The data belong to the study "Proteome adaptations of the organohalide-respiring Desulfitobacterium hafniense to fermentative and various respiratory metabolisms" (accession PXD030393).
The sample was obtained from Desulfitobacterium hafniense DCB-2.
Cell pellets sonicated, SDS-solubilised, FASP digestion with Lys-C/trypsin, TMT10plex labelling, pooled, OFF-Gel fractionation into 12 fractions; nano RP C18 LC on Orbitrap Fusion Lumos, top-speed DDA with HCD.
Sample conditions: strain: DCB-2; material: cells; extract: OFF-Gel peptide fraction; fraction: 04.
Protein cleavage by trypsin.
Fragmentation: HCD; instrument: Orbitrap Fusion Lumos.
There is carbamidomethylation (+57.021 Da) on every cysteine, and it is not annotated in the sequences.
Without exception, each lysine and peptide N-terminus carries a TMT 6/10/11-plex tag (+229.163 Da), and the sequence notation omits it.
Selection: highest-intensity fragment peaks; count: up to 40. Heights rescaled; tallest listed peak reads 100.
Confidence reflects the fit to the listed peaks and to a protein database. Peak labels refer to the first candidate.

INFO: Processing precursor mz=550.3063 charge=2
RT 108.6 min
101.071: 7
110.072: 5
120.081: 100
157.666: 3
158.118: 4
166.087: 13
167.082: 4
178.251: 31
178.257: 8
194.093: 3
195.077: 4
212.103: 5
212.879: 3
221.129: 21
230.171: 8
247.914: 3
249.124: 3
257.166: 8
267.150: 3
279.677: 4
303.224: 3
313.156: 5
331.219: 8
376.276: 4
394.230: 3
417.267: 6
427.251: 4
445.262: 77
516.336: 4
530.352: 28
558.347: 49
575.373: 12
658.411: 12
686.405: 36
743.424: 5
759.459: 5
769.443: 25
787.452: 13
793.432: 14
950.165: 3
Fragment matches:
166.087  y(1) +F
313.156  y(2) +F
331.219  b(1) +T
445.262  b(2) +N
558.347  b(3) +L
686.405  b(4) +Q
787.452  b(5) +T
427.251  b(2)-H2O
769.443  b(5)-H2O
303.224  a(1)
417.267  a(2)
530.352  a(3)
658.411  a(4)
759.459  a(5)
221.129  internal-TF-CO
249.124  internal-TF
101.071  imm Q
120.081  imm F
230.171  cleaved tag
Best hit: TNLQTFF
Reliability: 99%
Modified residues: only the fixed ones | Elemental formula: C49[13C]4H79N10[15N]O14 | Calculated mass: 1098.5913 Da | Bonds covered: 6 of 6 | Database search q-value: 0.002 | Protein match: Haloacid dehalogenase domain protein hydrolase (Dhaf_3082, B8G044) | Location: 62-68 | Species: Desulfitobacterium hafniense | Observed mass: 1098.598 Da | Cleavage: one end was not made by the enzyme | Order taken from the database: none